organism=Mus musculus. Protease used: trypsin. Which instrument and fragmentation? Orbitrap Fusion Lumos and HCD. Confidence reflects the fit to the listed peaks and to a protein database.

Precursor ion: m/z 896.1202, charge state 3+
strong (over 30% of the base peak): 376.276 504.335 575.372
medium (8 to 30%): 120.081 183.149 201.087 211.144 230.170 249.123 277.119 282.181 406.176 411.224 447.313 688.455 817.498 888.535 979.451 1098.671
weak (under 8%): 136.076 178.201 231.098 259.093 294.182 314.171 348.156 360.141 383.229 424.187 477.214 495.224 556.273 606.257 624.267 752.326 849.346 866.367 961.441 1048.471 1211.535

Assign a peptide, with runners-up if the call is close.
EFFAEQNLSYTEEPLAEIAGAK(tmt)
Match confidence: 99%

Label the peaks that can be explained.
376.276 y1 +K(tmt), 447.313 y2 +A, 504.335 y3 +G, 575.372 y4 +A, 688.455 y5 +I, 817.498 y6 +E, 888.535 y7 +A, 1098.671 y9 +PL, 277.119 b2 +EF, 424.187 b3 +F, 495.224 b4 +A, 624.267 b5 +E, 752.326 b6 +Q, 866.367 b7 +N, 979.451 b8 +L, 406.176 b3-H2O, 477.214 b4-H2O, 606.257 b5-H2O, 849.346 b7-NH3, 961.441 b8-H2O, 1048.471 b9-H2O, 1211.535 b10-H2O, 249.123 a2, 183.149 int PL-CO, 201.087 int AE, 211.144 int PL, 231.098 int TE, 259.093 int EE, 282.181 int PLA, 314.171 int LAE, 348.156 int FAE, 360.141 int TEE, 411.224 int EPLA, 120.081 F immonium, 136.076 Y immonium, 230.170 intact tag

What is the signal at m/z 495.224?
It is b4 at m/z 495.224: the first 4 residues (EFFA), charge 1+.

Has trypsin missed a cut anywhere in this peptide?
The peptide contains none.

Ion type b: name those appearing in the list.
b2, b3, b4, b5, b6, b7 and b8.

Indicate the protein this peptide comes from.
Thiopurine S-methyltransferase (Tpmt, O55060), residues 93 to 114.